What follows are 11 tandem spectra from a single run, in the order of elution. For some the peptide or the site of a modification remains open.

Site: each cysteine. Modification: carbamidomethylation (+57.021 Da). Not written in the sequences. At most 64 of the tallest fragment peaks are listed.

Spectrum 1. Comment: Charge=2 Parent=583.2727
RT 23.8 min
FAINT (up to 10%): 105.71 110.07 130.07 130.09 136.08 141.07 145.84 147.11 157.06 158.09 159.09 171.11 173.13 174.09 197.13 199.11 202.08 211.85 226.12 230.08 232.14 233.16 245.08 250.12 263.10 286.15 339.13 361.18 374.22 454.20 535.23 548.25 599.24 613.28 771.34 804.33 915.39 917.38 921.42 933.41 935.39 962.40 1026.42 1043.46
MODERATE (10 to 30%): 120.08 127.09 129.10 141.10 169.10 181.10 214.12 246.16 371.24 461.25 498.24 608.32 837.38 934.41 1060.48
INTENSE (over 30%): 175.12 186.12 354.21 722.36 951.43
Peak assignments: 120.08 immonium F, 158.09 y_1-NH3, 175.12 y_1, 186.12 a_2, 202.08 internal-ND-CO, 214.12 b_2, 230.08 internal-ND, 286.15 y_2-NH3, 374.22 y_3, 461.25 y_4, 608.32 y_5, 722.36 y_6, 837.38 y_7, 933.41 y_8-H2O, 934.41 y_8-NH3, 951.43 y_8
Ranking:
1. NVNDNFSAQR selected as M+1	near certain
Calculated monoisotopic mass: 1163.5319 Da; Taxon: Clostridioides difficile; Observed mass: 1164.531 Da (M+1 peak); Order not shown by the fragments: N1-V2, A8-Q9

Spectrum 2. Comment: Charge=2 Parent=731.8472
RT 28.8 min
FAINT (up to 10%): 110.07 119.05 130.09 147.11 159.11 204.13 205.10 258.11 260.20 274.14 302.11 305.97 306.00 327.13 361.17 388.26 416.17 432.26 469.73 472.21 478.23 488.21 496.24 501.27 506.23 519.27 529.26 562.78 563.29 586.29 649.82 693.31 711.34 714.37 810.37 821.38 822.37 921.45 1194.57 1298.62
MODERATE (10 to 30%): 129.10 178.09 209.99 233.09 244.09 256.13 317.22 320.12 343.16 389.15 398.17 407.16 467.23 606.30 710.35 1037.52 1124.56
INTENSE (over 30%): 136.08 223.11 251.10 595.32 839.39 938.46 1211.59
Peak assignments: 129.10 y_1-H2O, 130.09 y_1-NH3, 136.08 immonium Y, 147.11 y_1, 223.11 a_2, 233.09 b_2-H2O, 251.10 b_2, 256.13 internal-SSV-H2O, 274.14 internal-SSV, 320.12 b_3-H2O, 407.16 b_4-H2O, 432.26 y_3, 469.73 y_7++, 506.23 b_5-H2O, 519.27 y_8++, 562.78 y_9++, 563.29 y_9++ isotope, 595.32 y_4, 606.30 y_10++, 649.82 y_11++, 693.31 y_5-NH3, 710.35 y_5, 821.38 y_6-H2O, 822.37 y_6-NH3, 839.39 y_6, 938.46 y_7, 1037.52 y_8, 1124.56 y_9, 1194.57 y_10-NH3, 1211.59 y_10, 1298.62 y_11
Ranking:
1. YSSSVVEDYREK selected as M+1	near certain
Calculated monoisotopic mass: 1460.6783 Da; Taxon: Clostridioides difficile; Observed mass: 1461.680 Da (M+1 peak); Order not shown by the fragments: R10-E11

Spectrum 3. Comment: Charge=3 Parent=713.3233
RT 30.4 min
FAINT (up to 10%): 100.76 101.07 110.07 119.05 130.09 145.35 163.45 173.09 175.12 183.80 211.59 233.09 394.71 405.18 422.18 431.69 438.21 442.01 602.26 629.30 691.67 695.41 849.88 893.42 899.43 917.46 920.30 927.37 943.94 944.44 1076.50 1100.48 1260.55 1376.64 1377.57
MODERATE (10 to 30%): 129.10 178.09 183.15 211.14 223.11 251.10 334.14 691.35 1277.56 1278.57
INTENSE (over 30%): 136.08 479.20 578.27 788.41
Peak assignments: 101.07 immonium Q, 110.07 immonium H, 136.08 immonium Y, 173.09 internal-TA, 175.12 y_1, 183.15 internal-PL-CO, 211.14 internal-PL, 211.59 y_3++, 223.11 a_2, 233.09 b_2-H2O, 251.10 b_2, 334.14 b_3-H2O, 394.71 y_7++, 405.18 b_4-H2O, 422.18 y_3, 438.21 internal-HVSN, 479.20 y_4, 578.27 y_5, 691.35 y_6, 788.41 y_7, 849.88 b_17-NH3++, 893.42 y_17++, 943.94 y_18++, 944.44 y_18++ isotope, 1076.50 y_9, 1260.55 y_11-NH3, 1277.56 y_11, 1278.57 y_11 isotope, 1376.64 y_12
Ranking:
1. YSTAGGSHVSNCQPLVGSCR selected as M+1	near certain
Calculated monoisotopic mass: 2135.9477 Da; Taxon: Clostridioides difficile; Observed mass: 2136.948 Da (M+1 peak); Order not shown by the fragments: Y1-S2, A4-H8, S10-N11, C12-Q13, S18-C19

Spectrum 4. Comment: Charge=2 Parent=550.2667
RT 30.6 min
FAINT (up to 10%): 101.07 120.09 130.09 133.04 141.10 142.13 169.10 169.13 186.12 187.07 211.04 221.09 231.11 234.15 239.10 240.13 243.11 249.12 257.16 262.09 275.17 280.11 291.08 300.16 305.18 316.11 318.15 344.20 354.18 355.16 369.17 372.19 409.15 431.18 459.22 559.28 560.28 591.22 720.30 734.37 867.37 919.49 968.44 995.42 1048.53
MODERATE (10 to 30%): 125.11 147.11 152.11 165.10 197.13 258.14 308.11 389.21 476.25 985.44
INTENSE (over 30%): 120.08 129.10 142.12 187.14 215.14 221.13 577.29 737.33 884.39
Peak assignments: 101.07 immonium Q, 120.08 immonium F, 129.10 y_1-H2O, 130.09 y_1-NH3, 133.04 immonium C(cam), 147.11 y_1, 187.14 a_2, 197.13 b_2-H2O, 215.14 b_2, 221.13 internal-TF-CO, 231.11 internal-TF-H2O, 243.11 internal-NQ, 249.12 internal-TF, 257.16 y_2-H2O, 258.14 y_2-NH3, 262.09 internal-CT, 275.17 y_2, 280.11 internal-FC-CO, 308.11 internal-FC, 344.20 b_3-H2O, 369.17 y_6++, 372.19 y_3-NH3, 389.21 y_3, 409.15 internal-TFC, 459.22 y_4-NH3, 476.25 y_4, 559.28 y_5-H2O, 577.29 y_5, 720.30 y_6-NH3, 737.33 y_6, 867.37 y_7-NH3, 884.39 y_7, 985.44 y_8
Ranking:
1. LTFCTSNQK selected as M+1	near certain
Calculated monoisotopic mass: 1097.5175 Da; Taxon: Clostridioides difficile; Observed mass: 1098.519 Da (M+1 peak); Order not shown by the fragments: none

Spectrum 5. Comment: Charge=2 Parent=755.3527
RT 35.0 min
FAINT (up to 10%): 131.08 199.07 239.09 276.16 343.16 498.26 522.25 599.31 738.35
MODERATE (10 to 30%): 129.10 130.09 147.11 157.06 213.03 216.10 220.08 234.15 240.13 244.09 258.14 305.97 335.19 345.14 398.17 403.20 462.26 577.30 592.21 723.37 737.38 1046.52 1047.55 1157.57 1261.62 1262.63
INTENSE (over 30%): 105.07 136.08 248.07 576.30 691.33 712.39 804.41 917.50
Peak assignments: 129.10 y_1-H2O, 130.09 y_1-NH3, 147.11 y_1, 216.10 internal-SQ, 220.08 a_2, 248.07 b_2, 258.14 y_2-H2O, 276.16 y_2, 343.16 internal-LDN, 345.14 internal-SQE, 462.26 y_4, 576.30 y_5, 592.21 b_5, 691.33 y_6, 804.41 y_7, 917.50 y_8, 1046.52 y_9, 1157.57 y_10-NH3, 1261.62 y_11, 1262.63 y_11 isotope
Ranking:
1. SCSQEILDNSVEK selected as M+1	near certain
Calculated monoisotopic mass: 1507.6824 Da; Taxon: Clostridioides difficile; Observed mass: 1508.691 Da (M+1 peak); Order not shown by the fragments: S1-C2, S3-Q4, S10-V11

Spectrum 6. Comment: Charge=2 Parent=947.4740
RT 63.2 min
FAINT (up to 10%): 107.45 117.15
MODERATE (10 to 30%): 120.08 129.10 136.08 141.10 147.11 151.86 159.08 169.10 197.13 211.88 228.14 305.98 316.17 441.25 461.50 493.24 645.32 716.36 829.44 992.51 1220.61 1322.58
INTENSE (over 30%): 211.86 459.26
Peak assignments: 129.10 y_1-H2O, 136.08 immonium Y, 141.10 internal-PA-CO, 147.11 y_1, 159.08 internal-GT, 169.10 internal-PA, 228.14 b_2, 441.25 y_5-H2O, 459.26 y_5, 493.24 b_5-NH3, 645.32 y_7, 716.36 y_8, 829.44 y_9, 992.51 y_10, 1220.61 y_12
Ranking:
1. INNPAYN(+0.98)IYIAGEPGTGK selected as M+1	likely
2. INN(+0.98)PAYNIYIAGEPGTGK selected as M+1	long shot
Taxon: Clostridioides difficile; Observed mass: 1892.933 Da (M+1 peak)

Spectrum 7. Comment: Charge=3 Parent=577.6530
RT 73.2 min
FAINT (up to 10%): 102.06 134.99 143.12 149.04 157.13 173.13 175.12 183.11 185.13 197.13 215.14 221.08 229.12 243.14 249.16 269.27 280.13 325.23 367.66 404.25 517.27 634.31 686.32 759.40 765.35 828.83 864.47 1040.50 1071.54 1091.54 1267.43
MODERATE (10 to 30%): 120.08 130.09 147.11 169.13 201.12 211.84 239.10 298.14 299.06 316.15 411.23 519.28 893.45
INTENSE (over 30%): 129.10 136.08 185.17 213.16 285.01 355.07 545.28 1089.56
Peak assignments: 102.06 immonium E, 129.10 y_1-H2O, 130.09 y_1-NH3, 147.11 y_1, 169.13 internal-PV-CO, 173.13 internal-SI-CO, 183.11 internal-SI-H2O, 185.17 a_2, 197.13 internal-PV, 201.12 internal-SI, 213.16 b_2, 215.14 internal-IE-CO, 229.12 internal-EV, 243.14 internal-IE, 325.23 internal-PVK, 404.25 y_4, 519.28 y_5, 545.28 y_10++, 634.31 y_6, 686.32 internal-PVKMDD, 759.40 y_14++, 765.35 y_7, 893.45 y_8, 1071.54 y_10-H2O, 1089.56 y_10
Ranking:
1. VIEVSIPVKMDDGSIK selected as M+1	near certain
Calculated monoisotopic mass: 1728.9332 Da; Observed mass: 1729.937 Da (M+1 peak); Order not shown by the fragments: V1-I2, E3-I6, P7-V8, G13-I15

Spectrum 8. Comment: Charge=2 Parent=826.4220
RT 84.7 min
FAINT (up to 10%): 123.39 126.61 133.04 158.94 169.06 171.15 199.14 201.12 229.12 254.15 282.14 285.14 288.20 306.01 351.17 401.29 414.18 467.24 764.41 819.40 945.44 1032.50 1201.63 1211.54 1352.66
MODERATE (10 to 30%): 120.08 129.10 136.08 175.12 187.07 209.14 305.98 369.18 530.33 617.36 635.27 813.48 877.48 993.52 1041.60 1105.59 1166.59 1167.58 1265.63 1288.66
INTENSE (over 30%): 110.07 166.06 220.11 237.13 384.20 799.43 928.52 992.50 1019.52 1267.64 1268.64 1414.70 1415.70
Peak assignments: 110.07 immonium H, 120.08 immonium F, 136.08 immonium Y, 175.12 y_1, 209.14 a_2, 237.13 b_2, 285.14 internal-HF, 288.20 y_2, 384.20 b_3, 401.29 y_3, 467.24 b_4-H2O, 530.33 y_4, 799.43 y_7, 1019.52 y_9, 1166.59 y_10, 1267.64 y_11, 1268.64 y_11 isotope, 1414.70 y_12, 1415.70 y_12 isotope
Ranking:
1. VHFTFGYPGDEIIR selected as M+1	near certain
Calculated monoisotopic mass: 1649.8202 Da; Taxon: Clostridioides difficile; Observed mass: 1650.829 Da (M+1 peak); Order not shown by the fragments: V1-H2, G6-Y7, P8-D10

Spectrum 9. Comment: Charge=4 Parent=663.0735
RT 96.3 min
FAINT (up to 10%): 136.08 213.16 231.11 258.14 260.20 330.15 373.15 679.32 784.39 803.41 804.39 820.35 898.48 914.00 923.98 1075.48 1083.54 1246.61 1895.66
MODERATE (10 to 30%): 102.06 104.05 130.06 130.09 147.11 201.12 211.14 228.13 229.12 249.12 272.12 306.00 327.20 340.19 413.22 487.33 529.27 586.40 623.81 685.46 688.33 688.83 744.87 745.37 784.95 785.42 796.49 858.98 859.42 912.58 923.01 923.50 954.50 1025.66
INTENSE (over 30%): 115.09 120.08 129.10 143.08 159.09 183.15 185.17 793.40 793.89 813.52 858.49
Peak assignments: 102.06 immonium E, 104.05 immonium M, 120.08 immonium F, 129.10 y_1-H2O, 130.09 y_1-NH3, 136.08 immonium Y, 147.11 y_1, 159.09 immonium W, 185.17 a_2, 213.16 b_2, 258.14 y_2-H2O, 340.19 internal-PLE, 373.15 internal-GWE, 413.22 y_3, 529.27 y_13+++, 623.81 y_10++, 679.32 y_11-H2O++, 688.33 y_11++, 744.87 y_12++, 745.37 y_12++ isotope, 784.39 y_6, 793.40 y_13++, 793.89 y_13++ isotope, 803.41 b_7, 954.50 y_8, 1083.54 y_9, 1246.61 y_10
Ranking:
1. LVEFAGWEMPLEYEGINKEHEK selected as M+1	near certain
Calculated monoisotopic mass: 2647.2628 Da; Taxon: Clostridioides difficile; Observed mass: 2648.265 Da (M+1 peak); Order not shown by the fragments: L1-V2, E3-W7, E8-M9, G15-I16, N17-E19, H20-E21

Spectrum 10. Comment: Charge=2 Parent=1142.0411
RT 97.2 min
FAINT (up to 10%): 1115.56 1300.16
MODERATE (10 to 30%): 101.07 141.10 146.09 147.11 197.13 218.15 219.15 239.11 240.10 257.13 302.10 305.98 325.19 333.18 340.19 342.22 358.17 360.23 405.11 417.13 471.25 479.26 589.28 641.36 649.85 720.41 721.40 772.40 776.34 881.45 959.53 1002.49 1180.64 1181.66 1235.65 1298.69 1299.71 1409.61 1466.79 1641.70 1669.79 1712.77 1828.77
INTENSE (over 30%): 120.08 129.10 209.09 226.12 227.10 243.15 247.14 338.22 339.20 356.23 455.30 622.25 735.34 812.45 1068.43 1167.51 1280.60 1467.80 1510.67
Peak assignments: 129.10 y_1-H2O, 147.11 y_1, 218.15 y_2, 226.12 b_2-NH3, 243.15 b_2, 333.18 y_3, 338.22 b_3-H2O, 339.20 b_3-NH3, 356.23 b_3, 405.11 internal-CED, 455.30 b_4, 622.25 y_5, 641.36 b_6, 735.34 y_6, 772.40 b_7, 1002.49 b_9, 1068.43 y_9, 1115.56 b_10, 1167.51 y_10, 1280.60 y_11, 1409.61 y_12, 1510.67 y_13, 1641.70 y_14, 1712.77 y_15
Ranking:
1. NKIVDAMTELVSMDICEDAK selected as M+1	near certain
Calculated monoisotopic mass: 2281.0640 Da; Taxon: Clostridioides difficile; Observed mass: 2282.068 Da (M+1 peak); Order not shown by the fragments: N1-K2, S12-D14, C16-E17

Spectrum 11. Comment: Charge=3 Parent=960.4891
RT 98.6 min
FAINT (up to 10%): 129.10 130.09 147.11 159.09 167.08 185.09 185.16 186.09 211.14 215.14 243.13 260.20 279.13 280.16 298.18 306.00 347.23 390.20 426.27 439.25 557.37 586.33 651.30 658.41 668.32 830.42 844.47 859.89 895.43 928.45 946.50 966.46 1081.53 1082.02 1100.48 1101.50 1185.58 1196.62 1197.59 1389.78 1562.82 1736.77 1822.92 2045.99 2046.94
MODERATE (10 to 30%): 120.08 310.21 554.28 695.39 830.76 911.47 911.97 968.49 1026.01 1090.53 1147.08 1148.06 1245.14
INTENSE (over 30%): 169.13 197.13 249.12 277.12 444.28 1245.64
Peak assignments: 120.08 immonium F, 129.10 y_1-H2O, 130.09 y_1-NH3, 147.11 y_1, 167.08 internal-PS-H2O, 169.13 internal-PV-CO, 185.09 internal-PS, 197.13 internal-PV, 211.14 internal-IP, 215.14 internal-TL, 243.13 internal-EI, 249.12 a_2, 260.20 y_2, 277.12 b_2, 280.16 internal-LPS-H2O, 298.18 internal-LPS, 310.21 internal-IPV, 347.23 y_3, 390.20 b_3, 426.27 y_4-H2O, 439.25 internal-EIPV, 444.28 y_4, 554.28 internal-PVIED, 557.37 y_5, 586.33 b_5, 658.41 y_6, 668.32 internal-PVIEDN, 695.39 y_12++, 844.47 y_8, 911.47 y_16++, 911.97 y_16++ isotope, 968.49 y_17++, 1026.01 y_18++, 1081.53 y_19-H2O++, 1082.02 y_19-NH3++, 1090.53 y_19++, 1147.08 y_20++, 1196.62 y_21++, 1245.14 y_22++, 1245.64 y_22++ isotope, 1389.78 y_12
Ranking:
1. FEIPVIEDNPYGDLRFEGETLPSLK selected as M+1	near certain
Calculated monoisotopic mass: 2877.4436 Da; Taxon: Clostridioides difficile; Observed mass: 2878.445 Da (M+1 peak); Order not shown by the fragments: F1-E2, P10-D13, L14-E17, G18-E19

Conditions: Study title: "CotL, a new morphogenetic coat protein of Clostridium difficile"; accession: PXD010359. The sample under study is from Clostridioides difficile 630. Sample details: strain: 630; material: spores; extract: total spore proteins, urea 8 M. enzyme=trypsin. Instrument and fragmentation method: Q Exactive HF, HCD.